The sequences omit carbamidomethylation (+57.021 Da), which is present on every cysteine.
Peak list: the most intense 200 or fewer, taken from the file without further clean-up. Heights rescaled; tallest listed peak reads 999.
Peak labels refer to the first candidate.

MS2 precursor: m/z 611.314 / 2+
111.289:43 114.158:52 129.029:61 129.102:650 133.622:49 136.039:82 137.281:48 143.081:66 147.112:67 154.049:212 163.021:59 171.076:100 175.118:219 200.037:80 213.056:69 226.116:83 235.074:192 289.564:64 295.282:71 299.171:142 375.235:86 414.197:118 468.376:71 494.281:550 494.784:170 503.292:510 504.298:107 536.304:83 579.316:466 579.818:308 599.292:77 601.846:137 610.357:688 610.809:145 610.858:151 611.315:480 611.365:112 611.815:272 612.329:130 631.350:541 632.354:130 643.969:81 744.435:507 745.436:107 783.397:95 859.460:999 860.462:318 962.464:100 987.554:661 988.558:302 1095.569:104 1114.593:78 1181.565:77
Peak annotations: 171.076: b2-CH4SO, 175.118: y1, 235.074: b2, 299.171: b3-CH4SO, 375.235: y3, 414.197: b4-CH4SO, 494.281: y9++, 494.784: y9++ iso1, 503.292: y5, 504.298: y5 iso1, 579.316: p-CH4SO++, 579.818: p-CH4SO++ iso1, 611.315: p++, 611.815: p++ iso1, 631.350: y6, 632.354: y6 iso1, 744.435: y7, 745.436: y7 iso1, 783.397: b8-CH4SO, 859.460: y8, 860.462: y8 iso1, 987.554: y9, 988.558: y9 iso1
Match: SM(+15.99)KDIQGALSR
Certainty: 99%
Monoisotopic mass: 1220.6183 Da | Intensity explained: 66% | Backbone bonds with an ion: 7 of 10 | Protein: GldN (gldN, A5FIT1) | Residues: 123-133 | Protein's organism: Flavobacterium johnsoniae

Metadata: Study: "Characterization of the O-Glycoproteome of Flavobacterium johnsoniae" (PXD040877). In terms of species, the sample is from Flavobacterium johnsoniae UW101. Recorded for this sample: strain: UW101; extract: SDS-PAGE gel bands, trypsin digest. The peptides result from digestion with trypsin. Recorded on Orbitrap Fusion Lumos.